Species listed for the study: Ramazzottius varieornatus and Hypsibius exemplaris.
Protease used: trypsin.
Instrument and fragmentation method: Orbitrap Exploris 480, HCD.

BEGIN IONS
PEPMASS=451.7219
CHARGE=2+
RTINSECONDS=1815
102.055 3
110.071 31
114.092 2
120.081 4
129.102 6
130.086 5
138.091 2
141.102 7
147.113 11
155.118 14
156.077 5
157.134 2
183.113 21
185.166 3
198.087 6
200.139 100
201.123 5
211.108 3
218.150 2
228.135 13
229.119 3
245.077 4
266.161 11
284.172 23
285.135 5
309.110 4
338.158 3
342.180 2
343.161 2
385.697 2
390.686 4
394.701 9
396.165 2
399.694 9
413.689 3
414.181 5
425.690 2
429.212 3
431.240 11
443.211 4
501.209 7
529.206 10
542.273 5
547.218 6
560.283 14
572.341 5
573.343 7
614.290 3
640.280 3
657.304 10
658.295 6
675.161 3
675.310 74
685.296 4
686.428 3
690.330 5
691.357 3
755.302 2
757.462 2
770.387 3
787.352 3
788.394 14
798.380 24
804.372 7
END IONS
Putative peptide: NLDEFHK
Match probability: 99%
Modified residues: none; Elemental formula: C40H59N11O13; Theoretical neutral mass: 901.4294 Da; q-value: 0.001; Precursor neutral mass: 901.429 Da; Order taken from the database: none
Peak identities: {"102.06": "imm. E", "110.07": "imm. H", "120.08": "imm. F", "129.10": "y1-H2O", "130.09": "y1-NH3", "147.11": "y1", "200.14": "a2", "201.12": "int(LD-CO)", "211.11": "b2-NH3", "228.14": "b2", "229.12": "int(LD)", "245.08": "int(DE)", "266.16": "y2-H2O", "284.17": "y2", "285.14": "int(FH)", "338.16": "y5++", "343.16": "b3", "385.70": "y6-H2O++", "394.70": "y6++", "431.24": "y3", "443.21": "precursor-NH3++", "529.21": "int(DEFH)", "542.27": "y4-H2O", "560.28": "y4", "657.30": "y5-H2O", "675.31": "y5", "770.39": "y6-H2O", "788.39": "y6"}